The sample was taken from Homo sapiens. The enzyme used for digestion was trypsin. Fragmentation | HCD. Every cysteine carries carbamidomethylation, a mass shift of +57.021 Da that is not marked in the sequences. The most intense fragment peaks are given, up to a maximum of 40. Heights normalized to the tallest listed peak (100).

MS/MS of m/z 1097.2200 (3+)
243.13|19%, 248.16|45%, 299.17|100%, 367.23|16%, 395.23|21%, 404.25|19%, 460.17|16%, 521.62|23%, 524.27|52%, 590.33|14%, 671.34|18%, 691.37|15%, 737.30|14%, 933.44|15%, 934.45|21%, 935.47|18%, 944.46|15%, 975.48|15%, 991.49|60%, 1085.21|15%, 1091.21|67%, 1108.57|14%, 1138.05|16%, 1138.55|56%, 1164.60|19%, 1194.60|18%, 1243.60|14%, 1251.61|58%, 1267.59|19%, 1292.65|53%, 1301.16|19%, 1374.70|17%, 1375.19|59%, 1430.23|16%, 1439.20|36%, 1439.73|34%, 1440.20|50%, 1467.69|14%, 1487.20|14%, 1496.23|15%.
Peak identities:
| m/z | ion |
|---|---|
| 1164.60 | y10 |
| 1292.65 | y11 +Q |
| 1251.61 | y22²⁺ |
| 1301.16 | y23²⁺ +V |
| 1374.70 | y24²⁺ +F |
| 1439.20 | y25²⁺ +E |
| 299.17 | b3 +QGL |
| 935.47 | y16-NH3²⁺ |
| 395.23 | b4-NH3 |
| 524.27 | b5-NH3 |
| 671.34 | b6-NH3 |
| 933.44 | b17-H2O²⁺ |
| 1091.21 | p-NH3³⁺ |
| 243.13 | internal-LE |
| 1375.19 | y24²⁺ isotope |
Proposed peptide: QGLLEFVDITATNHTNEIQDYLQQLTGAR via the M+1 peak
Conf.: leaning
Also possible: QGLLEFVDITATNHTN[+0.9840]EIQDYLQQLTGAR - doubtful
Protein: Glutaredoxin-1 (GLRX, P35754) | Location: 40-68